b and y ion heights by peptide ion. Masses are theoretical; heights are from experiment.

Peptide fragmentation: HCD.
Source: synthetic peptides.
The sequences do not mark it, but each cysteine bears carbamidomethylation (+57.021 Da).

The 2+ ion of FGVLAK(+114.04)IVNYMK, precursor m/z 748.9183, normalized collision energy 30
1. mz 147.113 abund 250 [y1]
2. mz 205.097 abund 430 [b2]
3. mz 278.153 abund 260 [y2]
4. mz 304.166 abund 930 [b3]
5. mz 417.250 abund 120 [b4]
6. mz 441.217 abund 210 [y3]
7. mz 488.287 abund 110 [b5]
8. mz 505.279 abund 100 [y7++]
9. mz 540.797 abund 160 [y8++]
10. mz 555.260 abund 510 [y4]
11. mz 597.339 abund 460 [y9++]
12. mz 646.873 abund 140 [y10++]
13. mz 654.328 abund 450 [y5]
14. mz 675.384 abund 80 [y11++]
15. mz 730.425 abund 220 [b6]
16. mz 767.412 abund 620 [y6]
17. mz 843.509 abund 120 [b7]
18. mz 942.577 abund 100 [b8]
19. mz 1009.550 abund 730 [y7]
20. mz 1056.620 abund 60 [b9]
21. mz 1080.587 abund 1000 [y8]
22. mz 1193.671 abund 460 [y9]
23. mz 1292.740 abund 40 [y10]
24. mz 1350.724 abund 60 [b11]

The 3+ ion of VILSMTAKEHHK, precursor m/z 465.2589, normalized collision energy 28
1. mz 147.113 abund 30 [y1]
2. mz 213.160 abund 130 [b2]
3. mz 284.172 abund 40 [y2]
4. mz 421.231 abund 20 [y3]
5. mz 425.730 abund 30 [y7++]
6. mz 491.250 abund 60 [y8++]
7. mz 534.766 abund 190 [y9++]
8. mz 550.273 abund 20 [y4]
9. mz 591.308 abund 1000 [y10++]
10. mz 647.850 abund 200 [y11++]
11. mz 678.368 abund 20 [y5]
12. mz 749.405 abund 30 [y6]
13. mz 850.453 abund 40 [y7]
14. mz 981.493 abund 20 [y8]
15. mz 1068.526 abund 20 [y9]

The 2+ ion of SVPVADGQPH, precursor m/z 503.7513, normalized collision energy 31
1. mz 156.077 abund 160 [y1]
2. mz 187.108 abund 140 [b2]
3. mz 253.130 abund 310 [y2]
4. mz 284.160 abund 10 [b3]
5. mz 410.701 abund 1000 [y8++]
6. mz 438.210 abund 80 [y4]
7. mz 553.237 abund 80 [y5]
8. mz 624.274 abund 540 [y6]
9. mz 723.342 abund 130 [y7]
10. mz 820.395 abund 170 [y8]

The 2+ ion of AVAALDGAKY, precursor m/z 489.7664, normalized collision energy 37
1. mz 171.113 abund 1000 [b2]
2. mz 182.081 abund 80 [y1]
3. mz 242.150 abund 430 [b3]
4. mz 310.176 abund 650 [y2]
5. mz 313.187 abund 80 [b4]
6. mz 381.213 abund 80 [y3]
7. mz 438.235 abund 390 [y4]
8. mz 553.262 abund 320 [y5]
9. mz 666.346 abund 220 [y6]
10. mz 737.383 abund 200 [y7]
11. mz 808.420 abund 440 [y8]
12. mz 907.488 abund 10 [y9]